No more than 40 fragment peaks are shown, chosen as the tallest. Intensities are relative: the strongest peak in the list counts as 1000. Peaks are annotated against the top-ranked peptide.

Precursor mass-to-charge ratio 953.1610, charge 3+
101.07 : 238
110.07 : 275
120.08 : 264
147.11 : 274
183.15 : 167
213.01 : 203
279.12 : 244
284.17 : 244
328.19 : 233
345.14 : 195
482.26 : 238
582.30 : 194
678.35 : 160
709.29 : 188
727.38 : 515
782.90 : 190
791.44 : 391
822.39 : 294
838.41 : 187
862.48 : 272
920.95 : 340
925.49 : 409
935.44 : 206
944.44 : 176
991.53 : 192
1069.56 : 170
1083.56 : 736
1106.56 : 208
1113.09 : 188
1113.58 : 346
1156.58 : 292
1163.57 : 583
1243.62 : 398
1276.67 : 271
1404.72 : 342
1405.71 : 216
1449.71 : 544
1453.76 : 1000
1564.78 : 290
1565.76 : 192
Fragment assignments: Q immonium at 101.07, H immonium at 110.07, y1 at 147.11, y2 at 284.17, b12^2 at 582.30, b7 at 678.35, y13^2 at 727.38, y14-NH3^2 at 782.90, b8 at 791.44, b9 at 862.48, b10 at 991.53, y9 at 1069.56, b11 at 1106.56, y10 at 1156.58, b12 at 1163.57, y11 at 1243.62, b13 at 1276.67, b14 at 1404.72, y13 at 1453.76, y14-NH3 at 1564.78
Call: VVHAVDGIAEN(deam)GIQPLSSSEVDELIHK
Probability: 98%
PTMs: deamidation on N11
Formula: C124H201N33O44
Monoisotopic mass: 2856.4505 Da
Measured neutral mass: 2856.461 Da

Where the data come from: Sample: Mus musculus. Protease for the digest: trypsin. Note that the data were acquired on Q Exactive HF with HCD fragmentation.